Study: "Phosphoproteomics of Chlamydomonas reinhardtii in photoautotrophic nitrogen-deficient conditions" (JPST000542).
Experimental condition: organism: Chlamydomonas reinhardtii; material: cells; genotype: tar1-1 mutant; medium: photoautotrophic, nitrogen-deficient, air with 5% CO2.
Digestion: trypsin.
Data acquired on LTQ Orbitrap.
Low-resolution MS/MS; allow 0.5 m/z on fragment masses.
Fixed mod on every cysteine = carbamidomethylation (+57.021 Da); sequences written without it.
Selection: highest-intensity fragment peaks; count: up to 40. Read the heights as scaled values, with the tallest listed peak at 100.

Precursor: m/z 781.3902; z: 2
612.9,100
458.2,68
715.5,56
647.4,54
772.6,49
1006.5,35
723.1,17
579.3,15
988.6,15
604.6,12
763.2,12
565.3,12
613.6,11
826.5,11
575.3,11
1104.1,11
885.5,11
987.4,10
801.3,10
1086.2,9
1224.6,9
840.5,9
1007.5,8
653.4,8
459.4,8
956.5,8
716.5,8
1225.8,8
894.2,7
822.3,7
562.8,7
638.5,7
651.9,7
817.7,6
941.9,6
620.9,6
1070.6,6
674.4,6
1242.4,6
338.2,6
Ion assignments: y4+ at 458.2; y7+ +GSI at 715.5; y9+ +GI at 885.5; y10+ +A at 956.5; y12+ +GG at 1070.6; y14+ +PG at 1224.6; y14++ at 612.9; b3+ +LGS(ph) at 338.2; y15-H3PO4++ at 647.4; b8-H3PO4+ at 579.3; b13-H3PO4+ at 1006.5; p-H2O++ at 772.6; y4+ iso1 at 459.4; y7+ iso1 at 716.5; b13-H3PO4+ iso1 at 1007.5; y14+ iso1 at 1225.8
Shortlist:
1) LGS(ph)PGGGAGIGSIPVSR 90%
Mods: phosphorylation on S3
Bond coverage: 6 of 16
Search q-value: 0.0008
Observed mass: 1560.766 Da
Residues whose order the peaks leave open: L1-S3, P4-G5, G9-I10, G11-I13, P14-R17